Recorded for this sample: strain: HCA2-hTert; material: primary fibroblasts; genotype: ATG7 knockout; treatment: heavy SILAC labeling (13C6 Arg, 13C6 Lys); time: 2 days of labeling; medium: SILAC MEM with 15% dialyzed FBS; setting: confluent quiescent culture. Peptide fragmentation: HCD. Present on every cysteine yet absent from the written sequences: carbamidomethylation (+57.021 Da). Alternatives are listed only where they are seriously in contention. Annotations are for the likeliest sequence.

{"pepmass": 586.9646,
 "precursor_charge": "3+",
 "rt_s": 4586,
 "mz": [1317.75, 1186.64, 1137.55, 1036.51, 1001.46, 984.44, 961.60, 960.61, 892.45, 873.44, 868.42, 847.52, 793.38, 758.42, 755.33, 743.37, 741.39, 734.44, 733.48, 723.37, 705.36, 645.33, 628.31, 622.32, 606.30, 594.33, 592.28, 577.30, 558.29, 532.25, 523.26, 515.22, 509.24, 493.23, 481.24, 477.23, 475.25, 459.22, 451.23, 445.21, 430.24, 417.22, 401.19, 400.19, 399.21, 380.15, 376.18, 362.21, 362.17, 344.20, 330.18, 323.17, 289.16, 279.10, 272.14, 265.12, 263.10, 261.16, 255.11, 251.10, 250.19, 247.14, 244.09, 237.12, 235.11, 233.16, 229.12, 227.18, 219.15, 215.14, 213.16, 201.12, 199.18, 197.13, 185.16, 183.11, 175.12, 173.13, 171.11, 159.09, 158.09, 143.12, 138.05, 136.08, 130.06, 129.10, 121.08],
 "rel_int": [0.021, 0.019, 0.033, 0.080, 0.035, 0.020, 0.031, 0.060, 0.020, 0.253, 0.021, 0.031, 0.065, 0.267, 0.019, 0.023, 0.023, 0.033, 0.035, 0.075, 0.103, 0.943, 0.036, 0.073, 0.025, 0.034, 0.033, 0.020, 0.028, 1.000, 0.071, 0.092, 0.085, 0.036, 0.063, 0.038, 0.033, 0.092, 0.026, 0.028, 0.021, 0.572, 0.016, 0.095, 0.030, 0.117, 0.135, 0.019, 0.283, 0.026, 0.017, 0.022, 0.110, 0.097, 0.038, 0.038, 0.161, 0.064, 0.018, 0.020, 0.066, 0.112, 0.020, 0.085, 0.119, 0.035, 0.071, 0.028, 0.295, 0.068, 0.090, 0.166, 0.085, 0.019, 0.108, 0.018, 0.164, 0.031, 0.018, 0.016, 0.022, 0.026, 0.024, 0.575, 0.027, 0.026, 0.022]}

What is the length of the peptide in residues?
Number of residues: 14.

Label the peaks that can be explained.
175.12 y1 +R | 289.16 y2 +N | 417.22 y3 +Q | 532.25 y4 +D | 645.33 y5 +L | 323.17 y5++ | 758.42 y6 +I | 873.44 y7 +D | 1036.51 y8 +Y | 1137.55 y9 +T | 247.14 b2 +FV | 362.17 b3 +D | 509.24 b4 +F | 622.32 b5 +L | 723.37 b6 +T | 1001.46 b8 +YD | 158.09 y1-NH3 | 272.14 y2-NH3 | 399.21 y3-H2O | 400.19 y3-NH3 | 515.22 y4-NH3 | 628.31 y5-NH3 | 741.39 y6-NH3 | 705.36 b6-H2O | 868.42 b7-H2O | 219.15 a2 | 481.24 a4 | 594.33 a5 | 197.13 LT-H2O internal | 199.18 IL-CO internal | 201.12 DI-CO internal | 215.14 LT internal | 227.18 IL internal | 229.12 DI internal | 233.16 FL-CO internal | 235.11 DF-CO internal | 237.12 TY-CO internal | 244.09 DQ internal | 251.10 YD-CO internal | 261.16 FL internal | 263.10 DF internal | 265.12 TY internal | 279.10 YD internal | 376.18 DFL internal | 380.15 TYD internal | 475.25 VDFL internal | 477.23 DFLT internal | 493.23 LTYD internal | 136.08 Y immonium

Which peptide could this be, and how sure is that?
FVDFLTYDILDQNR
Certainty: 99%